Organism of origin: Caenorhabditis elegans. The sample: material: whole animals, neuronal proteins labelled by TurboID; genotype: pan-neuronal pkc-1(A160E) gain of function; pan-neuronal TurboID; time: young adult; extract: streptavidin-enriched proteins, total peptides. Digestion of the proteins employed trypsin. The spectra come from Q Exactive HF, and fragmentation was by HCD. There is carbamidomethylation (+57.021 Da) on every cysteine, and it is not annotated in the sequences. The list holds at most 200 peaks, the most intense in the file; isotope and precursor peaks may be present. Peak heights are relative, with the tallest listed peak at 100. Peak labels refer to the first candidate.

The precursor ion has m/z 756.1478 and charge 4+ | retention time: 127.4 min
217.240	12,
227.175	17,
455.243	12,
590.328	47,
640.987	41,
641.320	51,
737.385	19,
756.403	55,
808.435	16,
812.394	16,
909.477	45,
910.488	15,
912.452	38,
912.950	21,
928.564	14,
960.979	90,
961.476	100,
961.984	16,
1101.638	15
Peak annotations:
590.328	y5
737.385	y6
808.435	y7
909.477	y8
455.243	y8++
912.452	y17++
960.979	y18++
640.987	y18+++
227.175	b2
1101.638	b9
641.320	y18+++ 13C
910.488	y8 13C
912.950	y17++ 13C
961.476	y18++ 13C
961.984	y18++ 13C2
Rank 1: ILQNYEIKVPPFGVAQDAETAFSEAKR (confidence 0.90)
Modified residues: none
Mass error: +0.4 ppm
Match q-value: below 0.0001
Protein: Succinate--CoA ligase [ADP-forming] subunit beta, mitochondrial (suca-1, P53588)
Precursor neutral mass: 3020.562 Da